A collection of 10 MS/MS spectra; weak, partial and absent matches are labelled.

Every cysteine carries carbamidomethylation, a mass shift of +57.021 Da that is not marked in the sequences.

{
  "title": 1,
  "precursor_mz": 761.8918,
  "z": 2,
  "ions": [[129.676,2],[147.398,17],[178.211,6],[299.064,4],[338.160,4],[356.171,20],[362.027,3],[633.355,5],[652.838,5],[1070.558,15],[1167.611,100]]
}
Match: FAHPPATVEVQNGR 0.60; else other 0.40
Precursor neutral mass: 1521.769 Da
Annotated peaks: y11 = 1167.611, b3 = 356.171, y10 = 1070.558, y12^2+ = 652.838, b3-H2O = 338.160

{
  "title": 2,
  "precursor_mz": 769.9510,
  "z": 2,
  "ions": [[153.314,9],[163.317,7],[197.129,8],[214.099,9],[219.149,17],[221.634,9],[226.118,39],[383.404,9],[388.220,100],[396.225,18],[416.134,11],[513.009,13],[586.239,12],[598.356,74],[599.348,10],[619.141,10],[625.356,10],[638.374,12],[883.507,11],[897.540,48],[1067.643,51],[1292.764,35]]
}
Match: VFPQGITVVPLPSGK 0.90
Modified residues: none; Theoretical neutral mass: 1537.8868 Da; Precursor neutral mass: 1537.887 Da
Annotated peaks: y4 = 388.220, y6 = 598.356, y11 = 1067.643, y9 = 897.540, internal-PQ = 226.118, y13 = 1292.764, internal-PQGI = 396.225, a2 = 219.149, y13-NH3^2+ = 638.374, internal-VP = 197.129

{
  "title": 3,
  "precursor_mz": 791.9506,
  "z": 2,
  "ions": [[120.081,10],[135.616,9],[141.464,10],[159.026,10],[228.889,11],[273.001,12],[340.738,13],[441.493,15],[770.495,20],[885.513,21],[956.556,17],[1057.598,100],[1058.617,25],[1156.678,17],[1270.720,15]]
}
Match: LAGANVTADAVQLIAR 0.90
Modified residues: none; Theoretical neutral mass: 1581.8839 Da; Precursor neutral mass: 1581.887 Da
Annotated peaks: y10 = 1057.598, y8 = 885.513, y7 = 770.495, y9 = 956.556, y11 = 1156.678, y12 = 1270.720

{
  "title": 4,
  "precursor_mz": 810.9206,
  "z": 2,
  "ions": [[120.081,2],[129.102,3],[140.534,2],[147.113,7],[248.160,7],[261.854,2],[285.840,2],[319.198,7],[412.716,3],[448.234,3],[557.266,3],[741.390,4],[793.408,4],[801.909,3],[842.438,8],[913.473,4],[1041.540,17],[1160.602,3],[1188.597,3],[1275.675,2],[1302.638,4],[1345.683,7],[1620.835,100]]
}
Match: ARAEELATAQFNATK 0.99
Modified residues: none; Theoretical neutral mass: 1619.8267 Da; Precursor neutral mass: 1619.827 Da
Annotated peaks: prec = 1620.835, b10 = 1041.540, b8 = 842.438, y2 = 248.160, y3 = 319.198, y1 = 147.113, b12 = 1302.638, b7 = 741.390, b9 = 913.473, a11 = 1160.602, b11 = 1188.597, y1-H2O = 129.102, b5 = 557.266, b8-H2O^2+ = 412.716, prec-H2O^2+ = 801.909, b9-H2O^2+ = 448.234, immonium F = 120.081

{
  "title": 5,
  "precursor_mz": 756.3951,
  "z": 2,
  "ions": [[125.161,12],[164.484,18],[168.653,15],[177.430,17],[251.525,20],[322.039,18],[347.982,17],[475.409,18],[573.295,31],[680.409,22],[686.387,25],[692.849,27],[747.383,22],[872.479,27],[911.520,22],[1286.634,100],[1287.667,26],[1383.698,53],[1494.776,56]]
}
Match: KPGQNDSVLPETAR 0.90
Modified residues: none; Theoretical neutral mass: 1510.7740 Da; Precursor neutral mass: 1510.776 Da
Annotated peaks: y12 = 1286.634, y13 = 1383.698, y5 = 573.295, y8 = 872.479, y6 = 686.387, prec-H2O^2+ = 747.383

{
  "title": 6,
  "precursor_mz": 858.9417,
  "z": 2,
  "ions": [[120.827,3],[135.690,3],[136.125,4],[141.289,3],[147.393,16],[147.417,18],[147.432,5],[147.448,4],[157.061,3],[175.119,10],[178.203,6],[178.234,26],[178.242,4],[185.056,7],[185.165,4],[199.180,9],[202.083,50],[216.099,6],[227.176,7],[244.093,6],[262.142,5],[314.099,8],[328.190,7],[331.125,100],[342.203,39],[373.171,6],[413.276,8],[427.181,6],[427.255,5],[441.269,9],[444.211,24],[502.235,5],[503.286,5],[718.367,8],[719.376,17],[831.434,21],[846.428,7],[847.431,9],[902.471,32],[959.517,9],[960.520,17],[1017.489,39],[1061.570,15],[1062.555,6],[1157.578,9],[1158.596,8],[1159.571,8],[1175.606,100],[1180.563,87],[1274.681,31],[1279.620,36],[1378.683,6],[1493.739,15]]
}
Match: SNELVNTLQTNLQDK 0.99
Modified residues: none; Theoretical neutral mass: 1715.8690 Da; Precursor neutral mass: 1715.869 Da
Annotated peaks: b3 = 331.125, b2 = 202.083, internal-ELV = 342.203, b4 = 444.211, y8 = 959.517, y10-NH3 = 1157.578, b3-NH3 = 314.099, y6 = 718.367, y7 = 846.428, b2-NH3 = 185.056, y3-NH3 = 373.171, b4-NH3 = 427.181, y4 = 503.286, y2 = 262.142

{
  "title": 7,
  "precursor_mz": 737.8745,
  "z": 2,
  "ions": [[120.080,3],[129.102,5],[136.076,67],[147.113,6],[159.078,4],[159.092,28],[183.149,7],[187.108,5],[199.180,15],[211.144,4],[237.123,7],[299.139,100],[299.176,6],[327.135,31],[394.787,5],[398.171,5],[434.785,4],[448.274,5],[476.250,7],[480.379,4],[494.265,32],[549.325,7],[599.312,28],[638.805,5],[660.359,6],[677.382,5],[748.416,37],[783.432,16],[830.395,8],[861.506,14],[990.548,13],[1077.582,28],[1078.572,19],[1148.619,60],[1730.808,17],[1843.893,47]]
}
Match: YYASEIAQTLTSK 0.99
Modified residues: none; Theoretical neutral mass: 1473.7351 Da; Precursor neutral mass: 1473.734 Da
Annotated peaks: a2 = 299.139, immonium Y = 136.076, y11 = 1148.619, y7 = 748.416, b2 = 327.135, y10 = 1077.582, y8 = 861.506, y9 = 990.548, y5 = 549.325, y6-NH3 = 660.359, y1 = 147.113, y4 = 448.274, y6 = 677.382, y1-H2O = 129.102, b3 = 398.171, internal-AS = 159.078

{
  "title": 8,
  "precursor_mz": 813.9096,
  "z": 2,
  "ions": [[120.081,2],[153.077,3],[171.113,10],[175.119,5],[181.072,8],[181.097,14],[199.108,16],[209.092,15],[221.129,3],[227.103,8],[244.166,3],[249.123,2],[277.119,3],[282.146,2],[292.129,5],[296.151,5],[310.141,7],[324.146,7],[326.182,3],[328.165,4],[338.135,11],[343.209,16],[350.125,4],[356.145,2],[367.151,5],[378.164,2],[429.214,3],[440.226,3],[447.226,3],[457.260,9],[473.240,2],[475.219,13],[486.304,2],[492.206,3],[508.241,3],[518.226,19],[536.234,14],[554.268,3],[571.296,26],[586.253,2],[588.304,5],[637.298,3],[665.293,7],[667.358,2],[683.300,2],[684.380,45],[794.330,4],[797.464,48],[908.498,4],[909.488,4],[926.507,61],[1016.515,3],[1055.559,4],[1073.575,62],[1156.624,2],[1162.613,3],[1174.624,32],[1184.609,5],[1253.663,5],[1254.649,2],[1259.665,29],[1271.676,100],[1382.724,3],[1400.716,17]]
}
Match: EPEPTFEILNNPAR 0.99
Modified residues: none; Theoretical neutral mass: 1625.8049 Da; Precursor neutral mass: 1625.805 Da
Annotated peaks: y11 = 1271.676, y9 = 1073.575, y8 = 926.507, y7 = 797.464, y6 = 684.380, y10 = 1174.624, y5 = 571.296, y12 = 1400.716, y3 = 343.209, a2 = 199.108, b2-H2O = 209.092, b5-H2O = 536.234, internal-EPTF = 475.219, b3-H2O = 338.135, b2 = 227.103, y1 = 175.119, y11-H2O = 1253.663, internal-PTFEI = 588.304, y8-NH3 = 909.488, y9-H2O = 1055.559, y8-H2O = 908.498, y3-NH3 = 326.182, internal-FE = 277.119, y4-NH3 = 440.226, y5-NH3 = 554.268, internal-TF-CO = 221.129, immonium F = 120.081, b3 = 356.145, y11-NH3 = 1254.649, internal-TFE = 378.164, y6-NH3 = 667.358, internal-TF = 249.123, b6-H2O = 683.300

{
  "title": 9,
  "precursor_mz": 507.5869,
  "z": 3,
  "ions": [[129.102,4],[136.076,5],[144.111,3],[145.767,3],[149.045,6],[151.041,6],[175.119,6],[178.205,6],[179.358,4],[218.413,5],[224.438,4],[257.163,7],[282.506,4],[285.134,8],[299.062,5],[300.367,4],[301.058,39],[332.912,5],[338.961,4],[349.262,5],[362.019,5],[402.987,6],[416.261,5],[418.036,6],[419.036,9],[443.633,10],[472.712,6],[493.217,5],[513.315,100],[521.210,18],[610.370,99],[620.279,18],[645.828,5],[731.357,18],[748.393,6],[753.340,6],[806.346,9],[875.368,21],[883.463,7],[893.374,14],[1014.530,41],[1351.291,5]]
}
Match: ETNGHVEGSPPQLR 0.90
Modified residues: none; Theoretical neutral mass: 1519.7379 Da; Precursor neutral mass: 1519.739 Da
Annotated peaks: y4 = 513.315, y5 = 610.370, b5-H2O = 521.210, b6-H2O = 620.279, b9-H2O = 893.374, b8-H2O = 806.346, y8 = 883.463, y4^2+ = 257.163, y1 = 175.119, y3 = 416.261, y12^2+ = 645.828

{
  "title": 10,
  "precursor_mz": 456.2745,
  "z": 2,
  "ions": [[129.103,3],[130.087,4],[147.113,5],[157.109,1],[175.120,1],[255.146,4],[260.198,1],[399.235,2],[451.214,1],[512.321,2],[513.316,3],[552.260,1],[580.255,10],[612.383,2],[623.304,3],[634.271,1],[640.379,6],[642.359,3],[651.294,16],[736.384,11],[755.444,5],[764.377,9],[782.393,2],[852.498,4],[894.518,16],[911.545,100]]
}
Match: RIEIQPR 0.90
Modified residues: none; Theoretical neutral mass: 910.5348 Da; Precursor neutral mass: 910.534 Da
Annotated peaks: prec = 911.545, b5 = 640.379, y6 = 755.444, y2-NH3 = 255.146, y5 = 642.359, y4 = 513.316, b3 = 399.235, b4 = 512.321, a5 = 612.383, y1 = 175.120, y1-H2O = 157.109

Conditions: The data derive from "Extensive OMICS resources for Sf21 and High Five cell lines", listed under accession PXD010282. Species listed for the study: Spodoptera frugiperda and Trichoplusia ni. Protease: trypsin. Where isotope peaks gave a fragment's charge, it was converted to its singly charged m/z.